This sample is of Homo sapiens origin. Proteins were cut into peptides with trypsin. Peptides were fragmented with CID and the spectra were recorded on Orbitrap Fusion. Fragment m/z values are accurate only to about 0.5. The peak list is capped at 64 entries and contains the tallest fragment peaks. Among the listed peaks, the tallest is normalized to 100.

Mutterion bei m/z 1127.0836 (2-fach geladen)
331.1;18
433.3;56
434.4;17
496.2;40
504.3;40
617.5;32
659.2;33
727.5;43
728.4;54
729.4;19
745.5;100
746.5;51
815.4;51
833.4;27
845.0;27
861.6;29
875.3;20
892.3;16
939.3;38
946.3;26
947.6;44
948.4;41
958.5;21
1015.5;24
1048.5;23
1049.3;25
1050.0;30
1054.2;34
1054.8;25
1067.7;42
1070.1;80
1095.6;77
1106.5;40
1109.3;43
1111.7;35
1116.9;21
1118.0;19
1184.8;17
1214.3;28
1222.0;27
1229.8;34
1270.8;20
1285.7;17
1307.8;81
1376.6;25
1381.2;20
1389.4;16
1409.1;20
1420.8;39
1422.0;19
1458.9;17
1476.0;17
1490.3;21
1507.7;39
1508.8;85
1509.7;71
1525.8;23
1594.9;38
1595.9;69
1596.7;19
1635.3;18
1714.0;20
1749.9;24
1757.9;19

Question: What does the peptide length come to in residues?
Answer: 16 residues long.

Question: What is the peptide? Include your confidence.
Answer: (+229.16)-EHYSSLC(+57.02)SLSDQLAGK(+229.16)
Estimated confidence: secure, 99%

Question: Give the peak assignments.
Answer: 331.1 is a1, 433.3 is y2, 434.4 is y2 13C, 496.2 is b2, 504.3 is y3, 617.5 is y4, 659.2 is b3, 727.5 is y5-H2O, 728.4 is b4-H2O or y5-NH3, 745.5 is y5, 815.4 is b5-H2O, 833.4 is b5, 946.3 is b6, 947.6 is y7, 1106.5 is b7, 1307.8 is y10, 1420.8 is y11, 1422.0 is y11 13C, 1507.7 is y12, 1508.8 is b11, 1509.7 is b11 13C, 1594.9 is y13, 1749.9 is b13, 1757.9 is y14